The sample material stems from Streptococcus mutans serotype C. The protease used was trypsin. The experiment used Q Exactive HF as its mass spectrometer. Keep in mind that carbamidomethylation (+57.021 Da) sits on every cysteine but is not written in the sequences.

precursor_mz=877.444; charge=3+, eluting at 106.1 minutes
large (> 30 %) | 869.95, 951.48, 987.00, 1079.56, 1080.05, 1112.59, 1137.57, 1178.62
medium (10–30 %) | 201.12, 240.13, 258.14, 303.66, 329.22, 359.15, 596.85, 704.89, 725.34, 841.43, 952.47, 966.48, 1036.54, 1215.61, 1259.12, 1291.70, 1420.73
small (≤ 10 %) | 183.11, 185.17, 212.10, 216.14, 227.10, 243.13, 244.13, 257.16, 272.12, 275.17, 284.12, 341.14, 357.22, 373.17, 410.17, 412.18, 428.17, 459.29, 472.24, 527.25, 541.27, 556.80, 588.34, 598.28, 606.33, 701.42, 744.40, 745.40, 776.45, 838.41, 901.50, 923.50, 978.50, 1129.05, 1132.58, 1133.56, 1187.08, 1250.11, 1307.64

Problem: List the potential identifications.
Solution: ISGVDSVAYGGTDTDRIFGLANFVR
Assignment confidence: 0.99

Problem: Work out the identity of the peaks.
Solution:
ion	m/z
y5	606.33
y7 +GL	776.45
y8 +F	923.50
y10^2 +RI	596.85
y12^2 +TD	704.89
y15^2 +GTD	841.43
y16^2 +G	869.95
y17^2 +Y	951.48
y18^2 +A	987.00
y19^2 +V	1036.54
y20^2 +S	1080.05
y21^2 +D	1137.57
y22^2 +V	1187.08
y23^2 +G	1215.61
y24^2 +S	1259.12
b2 +IS	201.12
b3 +G	258.14
b4 +V	357.22
b5 +D	472.24
y2-NH3	257.16
y10-NH3^2	588.34
y18-NH3^2	978.50
y21-NH3^2	1129.05
y24-H2O^2	1250.11
b2-H2O	183.11
b3-H2O	240.13
b6-H2O	541.27
a4	329.22
internal SGV	244.13
internal GVD	272.12
internal SGVD	359.15
internal DSVA	373.17

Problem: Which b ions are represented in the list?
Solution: b2, b3, b4 and b5.